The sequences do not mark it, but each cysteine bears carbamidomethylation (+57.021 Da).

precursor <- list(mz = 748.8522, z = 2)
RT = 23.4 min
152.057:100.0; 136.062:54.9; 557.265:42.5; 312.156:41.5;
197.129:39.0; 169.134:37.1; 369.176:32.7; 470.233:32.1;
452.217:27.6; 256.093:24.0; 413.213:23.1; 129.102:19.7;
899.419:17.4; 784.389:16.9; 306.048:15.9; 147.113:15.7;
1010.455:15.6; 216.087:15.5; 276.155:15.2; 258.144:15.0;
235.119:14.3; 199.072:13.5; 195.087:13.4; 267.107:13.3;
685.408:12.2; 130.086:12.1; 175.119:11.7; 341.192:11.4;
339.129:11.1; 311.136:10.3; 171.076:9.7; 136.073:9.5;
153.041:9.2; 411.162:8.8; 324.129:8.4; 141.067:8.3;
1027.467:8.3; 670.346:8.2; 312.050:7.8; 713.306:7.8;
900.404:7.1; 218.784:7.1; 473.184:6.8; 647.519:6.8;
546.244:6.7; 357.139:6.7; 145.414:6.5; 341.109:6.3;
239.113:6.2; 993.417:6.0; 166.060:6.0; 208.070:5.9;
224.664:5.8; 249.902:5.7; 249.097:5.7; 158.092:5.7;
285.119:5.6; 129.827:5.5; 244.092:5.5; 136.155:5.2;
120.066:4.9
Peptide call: (+26)-LGDGTQDNLSGHEK
Conf.: 90%
Alternatives: none
Modifications: an acetaldehyde adduct on the N-terminus; Error: -0.3 ppm; Matched intensity: 49%; Bond coverage: 11 of 13; Organism: Proteus mirabilis; Precursor neutral mass: 1495.690 Da; Residues the ladder does not order: L1-G2, T5-Q6
Labelled peaks:
152.057:100.0 "unknown"; 136.062:54.9 "unknown"; 557.265:42.5 "y5"; 312.156:41.5 "b3";
197.129:39.0 "b2"; 169.134:37.1 "a2"; 369.176:32.7 "b4"; 470.233:32.1 "unknown";
452.217:27.6 "b5-H2O"; 256.093:24.0 "unknown"; 413.213:23.1 "y3"; 129.102:19.7 "y1-H2O";
899.419:17.4 "y8"; 784.389:16.9 "y7"; 306.048:15.9 "unknown"; 147.113:15.7 "y1";
1010.455:15.6 "b10-NH3"; 216.087:15.5 "unknown"; 276.155:15.2 "y2"; 258.144:15.0 "y2-H2O";
235.119:14.3 "unknown"; 199.072:13.5 "unknown"; 195.087:13.4 "internal-GH"; 267.107:13.3 "internal-HE";
685.408:12.2 "unknown"; 130.086:12.1 "y1-NH3"; 175.119:11.7 "unknown"; 341.192:11.4 "unknown";
339.129:11.1 "unknown"; 311.136:10.3 "unknown"; 171.076:9.7 "unknown"; 136.073:9.5 "unknown";
153.041:9.2 "unknown"; 411.162:8.8 "internal-SGHE"; 324.129:8.4 "internal-GHE"; 141.067:8.3 "unknown";
1027.467:8.3 "b10"; 670.346:8.2 "y6"; 312.050:7.8 "unknown"; 713.306:7.8 "b7";
900.404:7.1 "unknown"; 218.784:7.1 "unknown"; 473.184:6.8 "unknown"; 647.519:6.8 "unknown";
546.244:6.7 "unknown"; 357.139:6.7 "unknown"; 145.414:6.5 "unknown"; 341.109:6.3 "unknown";
239.113:6.2 "internal-HE-CO"; 993.417:6.0 "unknown"; 166.060:6.0 "unknown"; 208.070:5.9 "unknown";
224.664:5.8 "unknown"; 249.902:5.7 "unknown"; 249.097:5.7 "internal-HE-H2O"; 158.092:5.7 "unknown";
285.119:5.6 "unknown"; 129.827:5.5 "unknown"; 244.092:5.5 "internal-QD"; 136.155:5.2 "unknown";
120.066:4.9 "unknown"

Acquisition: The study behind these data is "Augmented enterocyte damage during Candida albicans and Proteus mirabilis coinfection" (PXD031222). The study's record names Candida albicans and Proteus mirabilis HI4320. Conditions of this sample: strain: HI4320; medium: KBM cell culture medium; treatment: none (unconditioned medium); time: 5 h. Proteins were proteolysed with trypsin. Instrument = Q Exactive HF.